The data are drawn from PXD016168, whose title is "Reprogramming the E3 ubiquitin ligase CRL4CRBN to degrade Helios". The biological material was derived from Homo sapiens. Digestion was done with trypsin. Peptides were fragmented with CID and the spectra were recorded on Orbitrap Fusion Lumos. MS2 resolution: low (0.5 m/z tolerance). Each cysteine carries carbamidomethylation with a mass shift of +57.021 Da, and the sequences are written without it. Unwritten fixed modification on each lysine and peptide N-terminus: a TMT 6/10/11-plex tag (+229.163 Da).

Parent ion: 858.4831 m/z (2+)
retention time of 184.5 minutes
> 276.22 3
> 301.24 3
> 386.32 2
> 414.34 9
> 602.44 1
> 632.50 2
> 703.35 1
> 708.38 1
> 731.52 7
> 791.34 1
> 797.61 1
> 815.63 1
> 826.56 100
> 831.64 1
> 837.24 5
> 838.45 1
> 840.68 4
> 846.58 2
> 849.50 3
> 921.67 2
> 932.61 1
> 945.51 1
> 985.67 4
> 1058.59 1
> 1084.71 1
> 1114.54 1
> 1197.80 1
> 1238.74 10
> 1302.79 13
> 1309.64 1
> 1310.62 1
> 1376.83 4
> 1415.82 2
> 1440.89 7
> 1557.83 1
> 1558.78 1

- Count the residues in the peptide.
  A total of 13 residues.

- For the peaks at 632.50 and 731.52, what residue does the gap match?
  Observed 99.02, residue mass 99.07, matched to valine (V).

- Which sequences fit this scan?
  1. AIPM[Oxidation]LVDVLQDTR - very high, 99%

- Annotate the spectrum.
  * 276.22 = y2
* 301.24 = b1
* 386.32 = a2
* 414.34 = b2
* 632.50 = y5
* 731.52 = y6
* 849.50 = parent-H2O++
* 985.67 = b7
* 1084.71 = b8
* 1197.80 = b9
* 1302.79 = y11
* 1440.89 = b11